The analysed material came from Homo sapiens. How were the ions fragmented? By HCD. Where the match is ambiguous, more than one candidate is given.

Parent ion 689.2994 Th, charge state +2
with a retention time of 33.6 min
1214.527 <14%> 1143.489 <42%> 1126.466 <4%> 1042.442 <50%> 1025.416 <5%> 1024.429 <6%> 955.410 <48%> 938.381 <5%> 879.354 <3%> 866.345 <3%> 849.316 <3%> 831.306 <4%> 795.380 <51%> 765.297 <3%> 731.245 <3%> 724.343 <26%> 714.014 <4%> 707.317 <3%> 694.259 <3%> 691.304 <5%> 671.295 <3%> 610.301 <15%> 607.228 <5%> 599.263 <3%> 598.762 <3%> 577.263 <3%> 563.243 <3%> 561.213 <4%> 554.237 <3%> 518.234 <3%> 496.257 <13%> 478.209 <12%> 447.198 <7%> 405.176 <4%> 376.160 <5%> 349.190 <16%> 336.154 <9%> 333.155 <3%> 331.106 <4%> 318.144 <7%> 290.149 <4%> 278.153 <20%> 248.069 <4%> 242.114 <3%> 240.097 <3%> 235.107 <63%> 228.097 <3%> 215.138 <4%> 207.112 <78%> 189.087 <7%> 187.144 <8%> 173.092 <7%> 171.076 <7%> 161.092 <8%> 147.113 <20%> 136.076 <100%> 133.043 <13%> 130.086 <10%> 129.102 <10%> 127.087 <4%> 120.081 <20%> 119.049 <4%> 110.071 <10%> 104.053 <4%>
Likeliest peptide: YATSC[+57.0215]ANNFAMK, 0.99
Modified residues: carbamidomethylation on C5 | Formula: C58H88N16O19S2 | Monoisotopic mass: 1376.5853 Da | Precursor error: -0.8 ppm | Protein's organism: Homo sapiens | Precursor neutral mass: 1376.584 Da
Peak labels: Y immonium at 136.076, a2 at 207.112, b2 at 235.107, y7 at 795.380, y9 at 1042.442, y8 at 955.410, y10 at 1143.489, y6 at 724.343, F immonium at 120.081, y2 at 278.153, y1 at 147.113, y3 at 349.190, y5 at 610.301, y11 at 1214.527, y4 at 496.257, C(cam) immonium at 133.043, y8^2+ at 478.209, y1-18 at 129.102, y1-17 at 130.086, b3 at 336.154, internal TS-28 at 161.092, internal TS at 189.087, internal AT at 173.092, b3-18 at 318.144, internal ANNF at 447.198, internal TS-18 at 171.076, y9-18 at 1024.429, y8-17 at 938.381, internal NNF at 376.160, y9-17 at 1025.416, internal SC[+57.0215] at 248.069, M immonium at 104.053, b4-18 at 405.176, y10-17 at 1126.466, y6-17 at 707.317, y11-18^2+ isotope at 599.263, internal NFA at 333.155, y11-18^2+ at 598.762, y10-18^2+ at 563.243